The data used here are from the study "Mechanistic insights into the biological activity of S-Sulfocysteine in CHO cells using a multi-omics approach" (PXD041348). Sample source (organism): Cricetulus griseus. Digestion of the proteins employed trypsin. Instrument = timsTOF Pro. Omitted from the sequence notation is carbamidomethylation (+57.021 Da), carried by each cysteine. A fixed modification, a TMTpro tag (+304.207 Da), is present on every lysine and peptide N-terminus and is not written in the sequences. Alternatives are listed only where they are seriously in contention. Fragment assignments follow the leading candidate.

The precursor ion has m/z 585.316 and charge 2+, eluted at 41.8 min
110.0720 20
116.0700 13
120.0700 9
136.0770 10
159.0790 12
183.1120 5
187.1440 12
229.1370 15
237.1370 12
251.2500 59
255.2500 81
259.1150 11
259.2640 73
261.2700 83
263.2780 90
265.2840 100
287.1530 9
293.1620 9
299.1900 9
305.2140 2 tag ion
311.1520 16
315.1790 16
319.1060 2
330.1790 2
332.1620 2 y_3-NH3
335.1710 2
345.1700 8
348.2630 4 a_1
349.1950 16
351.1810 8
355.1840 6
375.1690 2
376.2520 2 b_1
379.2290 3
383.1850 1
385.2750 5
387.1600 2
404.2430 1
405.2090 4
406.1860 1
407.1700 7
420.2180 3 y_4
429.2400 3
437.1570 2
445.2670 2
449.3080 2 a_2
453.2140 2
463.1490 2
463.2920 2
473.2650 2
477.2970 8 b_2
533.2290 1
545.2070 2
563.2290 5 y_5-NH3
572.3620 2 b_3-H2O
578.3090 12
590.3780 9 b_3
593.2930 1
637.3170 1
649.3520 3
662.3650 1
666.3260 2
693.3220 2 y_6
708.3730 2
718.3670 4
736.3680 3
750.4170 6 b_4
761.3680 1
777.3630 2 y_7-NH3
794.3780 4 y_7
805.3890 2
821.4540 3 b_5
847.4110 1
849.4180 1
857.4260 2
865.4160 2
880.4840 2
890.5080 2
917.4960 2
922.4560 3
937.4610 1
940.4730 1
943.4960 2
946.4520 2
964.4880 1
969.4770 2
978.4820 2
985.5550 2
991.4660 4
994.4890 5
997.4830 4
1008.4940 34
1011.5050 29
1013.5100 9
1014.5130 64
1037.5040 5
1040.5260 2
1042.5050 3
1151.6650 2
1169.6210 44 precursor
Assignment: ATICASSR 45%